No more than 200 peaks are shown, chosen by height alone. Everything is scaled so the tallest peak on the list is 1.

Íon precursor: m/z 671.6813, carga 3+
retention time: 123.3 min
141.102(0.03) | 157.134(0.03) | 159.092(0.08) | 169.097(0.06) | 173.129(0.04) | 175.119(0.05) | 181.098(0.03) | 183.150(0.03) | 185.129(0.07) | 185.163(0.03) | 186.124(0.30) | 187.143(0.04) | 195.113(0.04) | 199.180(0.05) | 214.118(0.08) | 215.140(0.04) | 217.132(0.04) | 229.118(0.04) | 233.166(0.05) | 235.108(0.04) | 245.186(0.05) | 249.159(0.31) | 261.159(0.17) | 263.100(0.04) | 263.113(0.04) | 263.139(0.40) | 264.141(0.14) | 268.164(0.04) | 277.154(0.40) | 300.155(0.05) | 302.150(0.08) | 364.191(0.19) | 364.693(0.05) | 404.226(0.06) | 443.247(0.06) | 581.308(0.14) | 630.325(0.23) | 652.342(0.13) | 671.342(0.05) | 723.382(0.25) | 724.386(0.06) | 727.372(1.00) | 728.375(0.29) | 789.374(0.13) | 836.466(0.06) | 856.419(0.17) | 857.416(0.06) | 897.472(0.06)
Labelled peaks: 157.134 = internal-AI-CO; 175.119 = y_1; 185.129 = internal-AI; 186.124 = a_2; 195.113 = internal-PP; 214.118 = b_2; 235.108 = internal-FD-CO; 263.100 = internal-FD; 364.191 = y_6(2+); 364.693 = y_6(2+) 13C; 404.226 = y_3; 630.325 = y_5; 727.372 = y_6; 728.375 = y_6 13C; 789.374 = b_7; 856.419 = y_7; 857.416 = y_7 13C
Assignment: NVFDEAILAALEPPETQR
Estimated probability: 0.90
Runners-up: nothing close
Monoisotopic mass: 2012.0215 Da
Precursor error: +0.3 ppm
Explained intensity: 48%
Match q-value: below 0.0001
Protein match: Cell division control protein 42 homolog (cdc42, Q52WY2)
Taxon: Danio rerio
Neutral mass: 2012.022 Da

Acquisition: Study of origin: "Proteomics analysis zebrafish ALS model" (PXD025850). Biological source: Danio rerio. Sample conditions: material: whole larvae; time: 6 days post fertilization. Enzyme used for proteolysis: trypsin. Acquired on Q Exactive.